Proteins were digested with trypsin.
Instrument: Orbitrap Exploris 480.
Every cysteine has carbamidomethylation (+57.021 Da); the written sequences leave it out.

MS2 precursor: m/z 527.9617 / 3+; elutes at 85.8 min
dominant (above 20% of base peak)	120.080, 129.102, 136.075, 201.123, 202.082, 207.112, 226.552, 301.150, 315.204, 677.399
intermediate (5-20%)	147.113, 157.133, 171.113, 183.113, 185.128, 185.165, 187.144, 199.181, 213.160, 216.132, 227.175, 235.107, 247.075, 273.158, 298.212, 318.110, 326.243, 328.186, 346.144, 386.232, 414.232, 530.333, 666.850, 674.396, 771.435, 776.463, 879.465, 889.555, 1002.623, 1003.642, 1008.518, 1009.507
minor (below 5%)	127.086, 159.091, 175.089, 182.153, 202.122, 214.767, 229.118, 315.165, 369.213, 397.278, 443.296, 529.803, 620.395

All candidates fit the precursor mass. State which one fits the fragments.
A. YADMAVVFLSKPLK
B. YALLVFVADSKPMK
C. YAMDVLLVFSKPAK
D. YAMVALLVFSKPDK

Answer: C (YAMDVLLVFSKPAK). Match counts for b and y ions: 3 for A, 3 for B, 10 for C and 3 for D.

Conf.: confident
Labelled peaks:
| m/z | ion |
|---|---|
| 136.075 | Y immonium |
| 201.123 | y2-NH3 |
| 207.112 | a2 |
| 120.080 | F immonium |
| 129.102 | y1-H2O |
| 315.204 | y3 |
| 677.399 | y6 |
| 776.463 | y7 |
| 247.075 | int MD |
| 235.107 | b2 |
| 213.160 | int VL |
| 889.555 | y8 |
| 346.144 | int MDV |
| 147.113 | y1 |
| 185.165 | int VL-CO |
| 216.132 | int SK |
| 530.333 | y5 |
| 1002.623 | y9 |
| 674.396 | y12 2+ |
| 199.181 | int LL-CO |
| 328.186 | int DVL |
| 318.110 | int AMD |
| 227.175 | int LL |
| 326.243 | int VLL |
| 443.296 | y4 |